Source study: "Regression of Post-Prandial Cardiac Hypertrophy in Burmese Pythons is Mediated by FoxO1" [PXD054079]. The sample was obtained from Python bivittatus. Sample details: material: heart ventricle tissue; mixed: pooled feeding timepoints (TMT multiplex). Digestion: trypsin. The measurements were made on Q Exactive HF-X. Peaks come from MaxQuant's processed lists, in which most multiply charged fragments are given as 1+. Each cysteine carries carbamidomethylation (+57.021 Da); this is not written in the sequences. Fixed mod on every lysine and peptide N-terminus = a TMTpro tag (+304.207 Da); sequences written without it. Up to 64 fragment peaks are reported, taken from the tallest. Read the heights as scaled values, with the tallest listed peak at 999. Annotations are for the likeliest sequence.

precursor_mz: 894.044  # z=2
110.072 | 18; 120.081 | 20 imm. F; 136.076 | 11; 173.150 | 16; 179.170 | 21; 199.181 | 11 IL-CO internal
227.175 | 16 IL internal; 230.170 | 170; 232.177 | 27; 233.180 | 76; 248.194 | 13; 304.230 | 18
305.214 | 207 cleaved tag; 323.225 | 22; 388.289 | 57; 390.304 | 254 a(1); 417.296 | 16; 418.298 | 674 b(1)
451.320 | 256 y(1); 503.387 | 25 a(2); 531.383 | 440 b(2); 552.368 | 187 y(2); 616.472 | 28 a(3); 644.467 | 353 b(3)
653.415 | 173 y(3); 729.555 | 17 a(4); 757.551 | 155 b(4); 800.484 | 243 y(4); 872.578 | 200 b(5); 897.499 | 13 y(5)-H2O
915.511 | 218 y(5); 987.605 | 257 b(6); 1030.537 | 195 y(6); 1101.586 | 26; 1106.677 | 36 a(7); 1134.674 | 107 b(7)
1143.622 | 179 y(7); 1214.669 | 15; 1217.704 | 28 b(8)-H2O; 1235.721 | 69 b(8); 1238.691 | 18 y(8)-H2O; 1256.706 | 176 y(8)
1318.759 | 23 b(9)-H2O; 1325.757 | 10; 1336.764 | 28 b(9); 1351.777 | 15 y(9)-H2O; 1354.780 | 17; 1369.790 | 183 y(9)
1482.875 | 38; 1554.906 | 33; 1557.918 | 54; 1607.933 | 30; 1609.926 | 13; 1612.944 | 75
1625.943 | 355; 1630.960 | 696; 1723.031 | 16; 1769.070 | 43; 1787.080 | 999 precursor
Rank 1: IILLDDFTTK
ID confidence: 0.99
Formula: C71[13C]14H141N13[15N]4O23
Calculated monoisotopic mass: 1786.0737 Da
Matched intensity: 75%
Protein: Syntaxin-binding protein 3 (STXBP3, A0A9F2QZQ3)
Organism: Python bivittatus
Neutral mass: 1786.073 Da